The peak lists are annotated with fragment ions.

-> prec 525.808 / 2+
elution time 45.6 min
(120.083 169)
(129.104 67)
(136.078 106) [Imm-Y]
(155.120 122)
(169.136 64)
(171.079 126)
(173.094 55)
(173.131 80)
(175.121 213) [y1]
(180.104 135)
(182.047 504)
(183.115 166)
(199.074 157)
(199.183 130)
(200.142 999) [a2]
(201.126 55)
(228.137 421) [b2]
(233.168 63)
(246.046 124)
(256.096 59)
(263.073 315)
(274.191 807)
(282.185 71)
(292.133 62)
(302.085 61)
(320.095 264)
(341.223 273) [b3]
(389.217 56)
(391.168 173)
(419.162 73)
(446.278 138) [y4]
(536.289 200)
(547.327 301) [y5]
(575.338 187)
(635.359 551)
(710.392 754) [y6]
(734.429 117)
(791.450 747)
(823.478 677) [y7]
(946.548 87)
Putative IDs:
- NLLYTGITR (prob. 0.99)
Modifications: none; Calculated mass: 1049.5869 Da; Bonds covered: 5 of 8; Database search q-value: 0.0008

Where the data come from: Recorded for this sample: material: bacterial cells; medium: meat simulation medium; time: exponential growth phase. Proteins were subjected to digestion with trypsin. Measured on Q Exactive HF-X (HCD).